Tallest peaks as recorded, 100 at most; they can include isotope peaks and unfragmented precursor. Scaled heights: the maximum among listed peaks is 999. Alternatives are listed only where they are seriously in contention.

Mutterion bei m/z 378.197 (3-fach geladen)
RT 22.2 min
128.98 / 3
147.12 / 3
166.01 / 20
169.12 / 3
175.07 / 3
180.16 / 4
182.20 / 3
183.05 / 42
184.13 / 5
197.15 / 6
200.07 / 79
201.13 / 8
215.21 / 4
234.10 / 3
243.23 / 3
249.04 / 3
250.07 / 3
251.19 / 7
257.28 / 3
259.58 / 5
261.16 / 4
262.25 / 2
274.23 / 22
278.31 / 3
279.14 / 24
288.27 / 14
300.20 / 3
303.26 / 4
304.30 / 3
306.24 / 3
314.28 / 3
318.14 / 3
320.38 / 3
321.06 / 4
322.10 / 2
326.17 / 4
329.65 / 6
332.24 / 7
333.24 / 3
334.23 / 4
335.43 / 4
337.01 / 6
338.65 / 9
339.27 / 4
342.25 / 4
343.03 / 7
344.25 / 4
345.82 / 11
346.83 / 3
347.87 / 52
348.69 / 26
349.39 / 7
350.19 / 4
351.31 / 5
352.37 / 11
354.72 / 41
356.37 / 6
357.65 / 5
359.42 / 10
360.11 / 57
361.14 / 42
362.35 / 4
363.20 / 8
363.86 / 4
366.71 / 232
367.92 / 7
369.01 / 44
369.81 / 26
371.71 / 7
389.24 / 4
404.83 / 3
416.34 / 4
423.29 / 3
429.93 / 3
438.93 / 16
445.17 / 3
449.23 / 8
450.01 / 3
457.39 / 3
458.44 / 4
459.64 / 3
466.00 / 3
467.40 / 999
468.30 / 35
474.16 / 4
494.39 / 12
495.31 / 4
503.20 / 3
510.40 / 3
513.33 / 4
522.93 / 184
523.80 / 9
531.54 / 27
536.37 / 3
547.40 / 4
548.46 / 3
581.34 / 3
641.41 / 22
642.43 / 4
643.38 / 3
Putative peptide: AQGEAEMIKR [0.90]
Modified residues: none; Chemical formula: C46H81N15O16S; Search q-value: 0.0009; Observed mass: 1131.569 Da
Annotation: b2-NH3 = 183.05, b2 = 200.07, y4 2+ = 274.23, y9 3+ = 354.72, y8 2+ = 467.40, y9 2+ = 531.54

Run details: The sample analysed here came from Clostridioides difficile 050-P50-2011. Sample details: material: cells (cytoplasmic proteome); genotype: wild type; treatment: high iron; dose: 15 µM iron; time: exponential growth phase; medium: Clostridium difficile minimal medium (CDMM). Enzyme used for proteolysis: trypsin. MS instrument: LTQ Orbitrap Elite | fragmentation: CID. Low-resolution MS/MS; allow 0.5 m/z on fragment masses.